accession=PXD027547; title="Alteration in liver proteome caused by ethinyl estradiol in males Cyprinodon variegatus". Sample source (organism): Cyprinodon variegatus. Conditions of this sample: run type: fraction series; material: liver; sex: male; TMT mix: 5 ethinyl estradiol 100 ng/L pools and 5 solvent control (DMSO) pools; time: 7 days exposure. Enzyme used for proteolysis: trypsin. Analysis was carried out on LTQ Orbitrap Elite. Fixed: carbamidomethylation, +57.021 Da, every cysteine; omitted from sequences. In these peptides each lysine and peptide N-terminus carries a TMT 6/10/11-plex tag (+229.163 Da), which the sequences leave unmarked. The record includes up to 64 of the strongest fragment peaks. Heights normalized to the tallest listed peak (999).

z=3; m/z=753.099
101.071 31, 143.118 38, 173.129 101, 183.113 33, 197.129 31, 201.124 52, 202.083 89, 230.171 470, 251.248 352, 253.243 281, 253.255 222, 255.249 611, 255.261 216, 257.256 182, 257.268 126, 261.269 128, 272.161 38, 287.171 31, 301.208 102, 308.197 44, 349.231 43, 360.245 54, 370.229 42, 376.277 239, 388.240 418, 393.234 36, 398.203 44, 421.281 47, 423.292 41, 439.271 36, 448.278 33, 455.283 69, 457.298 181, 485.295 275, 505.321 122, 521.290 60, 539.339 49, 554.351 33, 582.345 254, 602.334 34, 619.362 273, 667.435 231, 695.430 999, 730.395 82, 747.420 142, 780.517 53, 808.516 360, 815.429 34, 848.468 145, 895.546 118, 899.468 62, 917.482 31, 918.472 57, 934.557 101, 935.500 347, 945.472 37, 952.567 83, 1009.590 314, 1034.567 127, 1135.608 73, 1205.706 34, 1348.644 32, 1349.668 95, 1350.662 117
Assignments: 376.277 y1 +K, 505.321 y2 +E, 619.362 y3 +N, 747.420 y4 +Q, 848.468 y5 +T, 935.500 y6 +S, 1034.567 y7 +V, 1135.608 y8 +T, 301.208 b1 +A, 388.240 b2 +S, 485.295 b3 +P, 582.345 b4 +P, 695.430 b5 +L, 808.516 b6 +L, 895.546 b7 +S, 952.567 b8 +G, 1009.590 b9 +G, 602.334 y3-NH3, 730.395 y4-NH3, 917.482 y6-H2O, 918.472 y6-NH3, 370.229 b2-H2O, 934.557 b8-H2O, 1205.706 b11-H2O, 360.245 a2, 457.298 a3, 554.351 a4, 667.435 a5, 780.517 a6, 173.129 internal LS-CO, 183.113 internal LS-H2O, 201.124 internal LS, 202.083 internal SGG, 272.161 internal GLT, 308.197 internal PPL, 421.281 internal PPLL, 101.071 Imm-Q, 230.171 intact tag
Possible peptides:
  ASPPLLSGGLTVSTQNEK: 99%
Matched intensity: 67% | Bonds covered: 17 of 17 | Source protein: Ependymin-like (A0A3Q2CNJ9) | Organism: Cyprinodon variegatus | Neutral mass: 2256.275 Da | Termini: one end was not made by the enzyme | Residues whose order the peaks leave open: none